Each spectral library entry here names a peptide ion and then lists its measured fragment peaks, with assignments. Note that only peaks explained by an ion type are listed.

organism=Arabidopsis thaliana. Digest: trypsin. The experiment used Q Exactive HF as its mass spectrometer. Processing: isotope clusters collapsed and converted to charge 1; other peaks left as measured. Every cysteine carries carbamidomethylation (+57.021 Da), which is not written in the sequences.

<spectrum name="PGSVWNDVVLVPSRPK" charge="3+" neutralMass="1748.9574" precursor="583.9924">
<mzs>129.102 130.086 147.113 159.092 185.093 185.165 187.108 213.160 230.077 242.115 244.167 323.171 341.188 342.211 416.160 487.301 515.227 527.266 567.331 641.308 683.421 738.323 739.314 756.331 796.505 837.387 838.389 855.398 895.575 936.465 954.469 1067.549</mzs>
<intensities>17 4 11 17 8 52 4 32 9 5 4 7 23 13 4 10 3 12 4 10 73 9 38 95 89 5 15 80 46 13 100 34</intensities>
<assignment>"y1-18" "y1-17" "y1" "immonium W" "PS internal" "VL-28 internal" "SV internal" "VL internal" "ND internal" "b3" "y2" "b4-18" "b4" "y6(2+)" "WND internal" "y4" "VWND internal" "b5" "y5-17" "b6" "y6" "b7-18" "b7-17" "b7" "y7" "b8-18" "b8-17" "b8" "y8" "b9-18" "b9" "b10"</assignment>
</spectrum>
Reliability: very high, 99%